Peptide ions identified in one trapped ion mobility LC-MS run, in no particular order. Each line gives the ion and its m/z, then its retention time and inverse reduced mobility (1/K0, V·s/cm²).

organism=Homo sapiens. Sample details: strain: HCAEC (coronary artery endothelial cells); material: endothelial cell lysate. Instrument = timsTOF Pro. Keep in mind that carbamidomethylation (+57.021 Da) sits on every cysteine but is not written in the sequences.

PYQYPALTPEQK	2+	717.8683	18.9	1.014
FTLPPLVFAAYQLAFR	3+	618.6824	47.3	0.973
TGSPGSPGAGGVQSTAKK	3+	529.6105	6.9	0.863
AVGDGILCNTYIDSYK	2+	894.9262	28.2	1.183
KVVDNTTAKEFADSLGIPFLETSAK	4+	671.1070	36.2	0.961
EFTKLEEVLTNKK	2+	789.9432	21.4	1.082
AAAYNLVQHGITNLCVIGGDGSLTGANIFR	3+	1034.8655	38.3	1.153
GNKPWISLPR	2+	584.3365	20.5	0.918
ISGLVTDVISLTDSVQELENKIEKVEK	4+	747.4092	46.7	0.958
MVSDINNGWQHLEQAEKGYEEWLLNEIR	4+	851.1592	44.8	0.916
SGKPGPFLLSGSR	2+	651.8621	17.0	0.975
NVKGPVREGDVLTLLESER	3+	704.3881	28.2	0.962
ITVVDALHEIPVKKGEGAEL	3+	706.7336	30.0	0.986
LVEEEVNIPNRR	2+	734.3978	14.8	1.024
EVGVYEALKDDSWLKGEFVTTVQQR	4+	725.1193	35.6	0.986
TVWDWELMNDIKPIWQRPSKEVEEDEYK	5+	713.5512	37.0	0.986
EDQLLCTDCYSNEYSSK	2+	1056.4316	20.1	1.194
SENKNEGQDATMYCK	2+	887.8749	8.0	1.078
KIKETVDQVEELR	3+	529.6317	14.6	0.873
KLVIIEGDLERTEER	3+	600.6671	19.0	0.908
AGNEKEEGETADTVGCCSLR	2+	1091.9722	11.4	1.198
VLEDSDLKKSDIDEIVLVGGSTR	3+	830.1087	27.3	1.024
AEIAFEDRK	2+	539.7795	10.8	0.912
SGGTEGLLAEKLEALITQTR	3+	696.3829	41.2	0.955